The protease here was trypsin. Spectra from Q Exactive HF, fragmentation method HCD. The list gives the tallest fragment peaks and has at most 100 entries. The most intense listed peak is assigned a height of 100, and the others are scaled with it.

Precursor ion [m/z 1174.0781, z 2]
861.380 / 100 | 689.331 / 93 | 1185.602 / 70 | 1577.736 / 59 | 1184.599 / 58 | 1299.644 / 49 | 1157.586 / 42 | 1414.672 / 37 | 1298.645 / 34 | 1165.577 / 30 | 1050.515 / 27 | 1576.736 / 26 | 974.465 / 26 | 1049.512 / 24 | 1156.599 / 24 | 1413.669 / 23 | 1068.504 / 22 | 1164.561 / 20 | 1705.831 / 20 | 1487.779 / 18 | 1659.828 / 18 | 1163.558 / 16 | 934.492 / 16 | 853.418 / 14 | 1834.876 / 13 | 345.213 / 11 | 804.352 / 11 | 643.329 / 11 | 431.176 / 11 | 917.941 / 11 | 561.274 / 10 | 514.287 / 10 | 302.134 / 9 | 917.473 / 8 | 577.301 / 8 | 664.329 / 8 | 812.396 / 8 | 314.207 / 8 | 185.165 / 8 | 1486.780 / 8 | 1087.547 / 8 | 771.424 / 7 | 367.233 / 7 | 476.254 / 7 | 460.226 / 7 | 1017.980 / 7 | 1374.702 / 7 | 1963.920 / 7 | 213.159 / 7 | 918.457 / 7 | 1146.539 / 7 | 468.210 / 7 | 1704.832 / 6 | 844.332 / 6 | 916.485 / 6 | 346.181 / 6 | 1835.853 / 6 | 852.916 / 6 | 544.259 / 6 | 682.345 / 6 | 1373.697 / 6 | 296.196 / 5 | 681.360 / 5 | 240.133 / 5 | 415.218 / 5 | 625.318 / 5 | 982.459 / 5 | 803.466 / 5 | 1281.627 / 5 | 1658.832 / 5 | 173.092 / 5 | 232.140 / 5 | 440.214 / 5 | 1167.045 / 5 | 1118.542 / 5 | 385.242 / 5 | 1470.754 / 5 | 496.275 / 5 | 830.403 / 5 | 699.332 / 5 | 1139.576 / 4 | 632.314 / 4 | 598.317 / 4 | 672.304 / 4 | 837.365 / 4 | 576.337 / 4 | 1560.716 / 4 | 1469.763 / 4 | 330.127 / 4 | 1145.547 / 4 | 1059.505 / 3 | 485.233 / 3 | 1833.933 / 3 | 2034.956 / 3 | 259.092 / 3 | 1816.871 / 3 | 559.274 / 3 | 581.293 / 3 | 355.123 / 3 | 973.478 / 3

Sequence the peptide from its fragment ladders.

In neutral form, the 2+ precursor at m/z 1174.0781 has a mass of 2346.142 Da.

y series, read from the C-terminus, starting from water plus a proton (19.018):
y2 232.140: +213.122 = perhaps G + R, or N + V (order unknown)
y3 346.181: +114.041 = N
y4 460.226: +114.045 = N
y5 561.274: +101.048 = T
y6 632.314: +71.040 = A
y7 689.331: +57.017 = G
y8 804.352: +115.021 = D
y9 861.380: +57.028 = G
y10 974.465: +113.085 = L/I
y11 1087.547: +113.082 = L/I
y12 1184.599: +97.052 = P
y13 1298.645: +114.046 = N
y14 1413.669: +115.024 = D
y15 1576.736: +163.067 = Y
y16 1704.832: +128.096 = K
What is left from the last y ion to MH+: 642.32 = an unresolved gap

b ladder, starting at 1.007 for a proton, read from the N-terminus:
b2 213.159: +212.152 = perhaps L/I + V (order unknown)
b3 314.207: +101.048 = T
b4 385.242: +71.035 = A
b5 514.287: +129.045 = E
b6 643.329: +129.042 = E
b7 771.424: +128.095 = K
b8 934.492: +163.068 = Y
b9 1049.512: +115.020 = D
b10 1163.558: +114.046 = N
b12 1373.697: +210.139 = perhaps L/I + P (order unknown)
b13 1486.780: +113.083 = L/I
b15 1658.832: +172.052 = perhaps D + G (order unknown)

Partial sequence: [212.152 Da]TAEEKYDNPLLGDGATNN[213.122 Da]. Each L may be isoleucine.

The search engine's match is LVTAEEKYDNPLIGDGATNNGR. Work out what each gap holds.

212.152 = LV (calculated 212.152)
213.122 = GR (calculated 213.123)
The peptide's calculated mass is 2346.145 Da.

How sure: 99%
Assignments: [(861.380, "y9"), (689.331, "y7"), (1185.602, "y12 isotope"), (1184.599, "y12"), (1299.644, "y13 isotope"), (1414.672, "y14 isotope"), (1298.645, "y13"), (1050.515, "b9 isotope"), (1576.736, "y15"), (974.465, "y10"), (1049.512, "b9"), (1413.669, "y14"), (1164.561, "b10 isotope"), (1163.558, "b10"), (934.492, "b8"), (804.352, "y8"), (643.329, "b6"), (431.176, "int(TAEE)"), (561.274, "y5"), (514.287, "b5"), (302.134, "int(TAE)"), (314.207, "b3"), (185.165, "a2"), (1486.780, "b13"), (1087.547, "y11"), (771.424, "b7"), (367.233, "b4-H2O"), (460.226, "y4"), (1374.702, "b12 isotope"), (213.159, "b2"), (1146.539, "b10-NH3"), (1704.832, "y16"), (346.181, "y3"), (852.916, "y16++"), (1373.697, "b12"), (296.196, "b3-H2O"), (625.318, "b6-H2O"), (1281.627, "y13-NH3"), (1658.832, "b15"), (173.092, "int(TA)"), (232.140, "y2"), (440.214, "int(DNPL)"), (385.242, "b4"), (1470.754, "b13-NH3 isotope"), (496.275, "b5-H2O"), (632.314, "y6"), (672.304, "y7-NH3"), (1469.763, "b13-NH3"), (330.127, "int(AEE)"), (1145.547, "b10-H2O"), (259.092, "int(EE)")]